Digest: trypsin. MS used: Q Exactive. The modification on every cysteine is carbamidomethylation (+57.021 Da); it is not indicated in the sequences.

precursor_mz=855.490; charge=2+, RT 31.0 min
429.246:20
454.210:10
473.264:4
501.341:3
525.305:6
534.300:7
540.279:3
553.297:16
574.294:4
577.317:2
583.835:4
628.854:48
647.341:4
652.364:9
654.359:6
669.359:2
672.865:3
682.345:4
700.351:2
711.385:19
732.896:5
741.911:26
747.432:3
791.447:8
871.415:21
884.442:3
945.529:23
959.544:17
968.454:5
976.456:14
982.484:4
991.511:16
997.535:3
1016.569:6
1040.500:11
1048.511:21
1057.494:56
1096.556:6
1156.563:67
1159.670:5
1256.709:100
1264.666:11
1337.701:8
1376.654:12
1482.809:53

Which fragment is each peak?
501.341 [y4], 534.300 [b5-NH3], 628.854 [y11++], 652.364 [b6], 669.359 [b12++], 732.896 [y13-H2O++], 741.911 [y13++], 791.447 [y14++], 959.544 [y8], 1096.556 [b10], 1159.670 [y10], 1256.709 [y11], 1337.701 [b12], 1482.809 [y13]

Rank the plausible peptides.
KVPEPTVDETIQILK 99%

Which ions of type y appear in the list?
y4, y8, y10, y11, y13 and y14.

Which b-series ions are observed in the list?
b6, b10 and b12.

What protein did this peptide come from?
Chaperone protein ClpC1, chloroplastic (CLPC1, Q9FI56), residues 432 to 446.